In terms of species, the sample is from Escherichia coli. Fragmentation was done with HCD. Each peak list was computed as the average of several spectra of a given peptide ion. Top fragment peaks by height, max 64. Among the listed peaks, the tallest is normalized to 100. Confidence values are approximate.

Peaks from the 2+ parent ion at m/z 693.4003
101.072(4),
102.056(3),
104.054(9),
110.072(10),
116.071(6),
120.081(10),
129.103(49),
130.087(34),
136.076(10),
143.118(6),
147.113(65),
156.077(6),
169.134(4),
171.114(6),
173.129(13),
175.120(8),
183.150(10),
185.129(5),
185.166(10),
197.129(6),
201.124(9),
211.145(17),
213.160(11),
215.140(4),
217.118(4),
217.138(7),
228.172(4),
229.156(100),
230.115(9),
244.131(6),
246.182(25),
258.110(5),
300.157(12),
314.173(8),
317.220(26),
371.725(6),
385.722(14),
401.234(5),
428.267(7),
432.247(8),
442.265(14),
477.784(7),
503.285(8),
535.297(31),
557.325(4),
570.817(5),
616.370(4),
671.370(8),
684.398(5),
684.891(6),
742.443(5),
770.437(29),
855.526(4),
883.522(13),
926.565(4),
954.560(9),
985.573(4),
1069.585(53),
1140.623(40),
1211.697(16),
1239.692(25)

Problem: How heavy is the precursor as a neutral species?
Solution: The value is 1384.786 Da, the product of (m/z − 1.00728) and 2.

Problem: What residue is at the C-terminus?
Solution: Residue: lysine (K).

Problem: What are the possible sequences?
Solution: MLRGVNVLADAVK (firm, 99%)

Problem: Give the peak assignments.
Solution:
mz,ion
104.054,imm. M
129.103,y1-H2O
130.087,y1-NH3
143.118,internal AV-CO
147.113,y1
171.114,internal AV
185.129,internal LA
185.166,internal VL-CO
213.160,internal VL
217.138,a2
228.172,y2-H2O
229.156,y2-NH3
246.182,y2
258.110,internal ADA
300.157,internal LAD
317.220,y3
385.722,b7^2
401.234,b3
432.247,y4
442.265,b8^2
477.784,b9^2
503.285,y5
535.297,b10^2
557.325,b5
570.817,b11^2
616.370,y6
671.370,b6
684.398,parent-H2O^2
684.891,parent-NH3^2
742.443,a7
770.437,b7
855.526,a8
883.522,b8
926.565,a9
954.560,b9
985.573,y10
1069.585,b10
1140.623,b11
1211.697,a12
1239.692,b12